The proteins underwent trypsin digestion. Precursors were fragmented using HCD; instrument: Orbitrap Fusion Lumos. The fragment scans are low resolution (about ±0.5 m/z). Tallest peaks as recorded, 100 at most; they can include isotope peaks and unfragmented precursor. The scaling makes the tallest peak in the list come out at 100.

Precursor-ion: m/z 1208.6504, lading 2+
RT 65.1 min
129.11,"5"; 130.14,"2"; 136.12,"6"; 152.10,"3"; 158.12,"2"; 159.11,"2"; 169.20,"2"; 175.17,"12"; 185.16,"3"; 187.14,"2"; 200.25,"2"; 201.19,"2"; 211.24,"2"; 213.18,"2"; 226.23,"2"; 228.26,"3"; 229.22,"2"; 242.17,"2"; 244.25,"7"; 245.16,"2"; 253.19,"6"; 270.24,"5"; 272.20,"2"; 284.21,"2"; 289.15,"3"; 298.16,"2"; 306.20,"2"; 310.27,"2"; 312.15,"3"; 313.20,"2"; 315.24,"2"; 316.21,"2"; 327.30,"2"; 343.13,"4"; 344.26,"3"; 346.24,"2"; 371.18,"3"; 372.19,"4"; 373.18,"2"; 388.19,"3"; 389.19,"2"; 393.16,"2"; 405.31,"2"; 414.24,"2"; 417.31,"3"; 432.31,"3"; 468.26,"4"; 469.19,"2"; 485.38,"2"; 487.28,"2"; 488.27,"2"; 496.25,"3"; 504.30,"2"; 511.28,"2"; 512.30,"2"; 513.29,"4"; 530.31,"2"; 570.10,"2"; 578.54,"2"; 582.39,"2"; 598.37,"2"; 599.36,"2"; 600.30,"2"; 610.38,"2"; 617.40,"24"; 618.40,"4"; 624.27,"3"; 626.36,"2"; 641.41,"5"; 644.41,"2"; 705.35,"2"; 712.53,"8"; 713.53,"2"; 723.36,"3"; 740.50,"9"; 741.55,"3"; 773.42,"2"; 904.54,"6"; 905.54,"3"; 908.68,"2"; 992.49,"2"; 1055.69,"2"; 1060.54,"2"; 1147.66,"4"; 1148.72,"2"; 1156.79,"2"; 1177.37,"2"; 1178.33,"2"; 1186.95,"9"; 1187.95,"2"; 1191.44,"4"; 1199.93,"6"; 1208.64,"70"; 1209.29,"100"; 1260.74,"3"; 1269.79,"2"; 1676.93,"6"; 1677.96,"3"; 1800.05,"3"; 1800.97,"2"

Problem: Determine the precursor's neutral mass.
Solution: The expression (m/z − 1.00728) × 2 evaluates to 2415.286 Da.

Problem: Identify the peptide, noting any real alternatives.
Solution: LRGWQVPAFTLGGEATDIVVMR (prob. 99%)

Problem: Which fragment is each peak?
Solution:
158.12	y(1)-NH3+
159.11	Imm-W
175.17	y(1)+
242.17	a(2)+
253.19	b(2)-NH3+
270.24	b(2)+
289.15	y(2)-NH3+
306.20	y(2)+
310.27	b(3)-NH3+
327.30	b(3)+
405.31	y(3)+
485.38	a(4)+
487.28	y(4)-NH3+
496.25	b(4)-NH3+
504.30	y(4)+
513.29	b(4)+
599.36	y(5)-H2O+
617.40	y(5)+
618.40	y(5)+ 13C
641.41	b(5)+
712.53	a(6)+
723.36	b(6)-NH3+
740.50	b(6)+
741.55	b(6)+ 13C
904.54	y(8)+
905.54	y(8)+ 13C
908.68	b(8)+
1055.69	b(9)+
1147.66	y(11)+
1148.72	y(11)+ 13C
1156.79	b(10)+
1199.93	parent-H2O++
1260.74	y(12)+
1269.79	b(11)+
1676.93	y(16)+
1677.96	y(16)+ 13C
1800.05	b(17)+
1800.97	b(17)+ 13C

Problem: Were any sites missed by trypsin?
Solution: Missed sites: 1, after R2.

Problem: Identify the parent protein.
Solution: Glutamate decarboxylase alpha (gadA, P58228), residues 401 to 422; number of other genes with the same peptide: 1.

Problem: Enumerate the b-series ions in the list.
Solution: b2, b3, b4, b5, b6, b8, b9, b10, b11 and b17.